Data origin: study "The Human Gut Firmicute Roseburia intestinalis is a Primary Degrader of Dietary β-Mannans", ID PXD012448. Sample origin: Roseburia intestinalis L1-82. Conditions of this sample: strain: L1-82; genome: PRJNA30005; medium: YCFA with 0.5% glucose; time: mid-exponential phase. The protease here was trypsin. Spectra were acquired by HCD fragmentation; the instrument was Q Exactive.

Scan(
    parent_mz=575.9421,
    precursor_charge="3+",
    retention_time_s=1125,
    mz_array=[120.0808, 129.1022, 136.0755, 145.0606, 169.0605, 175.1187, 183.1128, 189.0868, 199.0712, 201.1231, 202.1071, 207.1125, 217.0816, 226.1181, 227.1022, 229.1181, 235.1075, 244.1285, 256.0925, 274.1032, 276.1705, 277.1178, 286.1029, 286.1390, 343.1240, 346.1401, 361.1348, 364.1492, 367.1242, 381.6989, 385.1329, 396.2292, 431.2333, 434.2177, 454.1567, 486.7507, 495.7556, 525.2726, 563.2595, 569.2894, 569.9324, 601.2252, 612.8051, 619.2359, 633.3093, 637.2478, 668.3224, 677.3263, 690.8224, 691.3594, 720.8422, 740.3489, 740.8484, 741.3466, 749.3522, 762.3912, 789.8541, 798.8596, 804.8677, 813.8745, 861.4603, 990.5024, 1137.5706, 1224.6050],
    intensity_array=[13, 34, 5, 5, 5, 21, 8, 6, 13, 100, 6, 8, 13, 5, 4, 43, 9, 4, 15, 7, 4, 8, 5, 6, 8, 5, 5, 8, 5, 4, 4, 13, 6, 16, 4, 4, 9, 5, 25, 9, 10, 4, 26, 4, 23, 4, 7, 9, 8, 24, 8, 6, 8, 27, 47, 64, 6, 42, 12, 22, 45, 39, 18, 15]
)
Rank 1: VEGSESFEVAKEC(+57.02)VR
Est. probability: 99%
Mods: carbamidomethylation on C13; Calculated mass: 1724.8039 Da; Error: +0.3 ppm; Share of listed intensity explained: 75%; Bonds covered: 13 of 14; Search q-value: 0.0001; Protein match: Membrane-associated protease 1 (RIL182_02785, C7GEE9); Protein's organism: Roseburia intestinalis; Order taken from the database: C13-V14
Fragment annotation: immonium F = 120.0808 | int GS = 145.0606 | y1 = 175.1187 | int SE-28 = 189.0868 | int SE-18 = 199.0712 | a2 = 201.1231 | int SF-28 = 207.1125 | int SE = 217.0816 | b2 = 229.1181 | int SF = 235.1075 | int EGS-18 = 256.0925 | int EGS = 274.1032 | int FE = 277.1178 | b3 = 286.1390 | int ESF-18 = 346.1401 | int GSES = 361.1348 | int ESF = 364.1492 | y6^2+ = 381.6989 | y7^2+ = 431.2333 | y3 = 434.2177 | y8-18^2+ = 486.7507 | y8^2+ = 495.7556 | y4 = 563.2595 | y9^2+ = 569.2894 | parent-18^3+ = 569.9324 | y10^2+ = 612.8051 | y11-18^2+ = 668.3224 | y11^2+ = 677.3263 | y5 = 691.3594 | y12^2+ = 720.8422 | y13-18^2+ = 740.3489 | y13-18^2+ M+1 = 740.8484 | y13^2+ = 749.3522 | y6 = 762.3912 | y14-18^2+ = 804.8677 | y14^2+ = 813.8745 | y7 = 861.4603 | y8 = 990.5024 | y9 = 1137.5706 | y10 = 1224.6050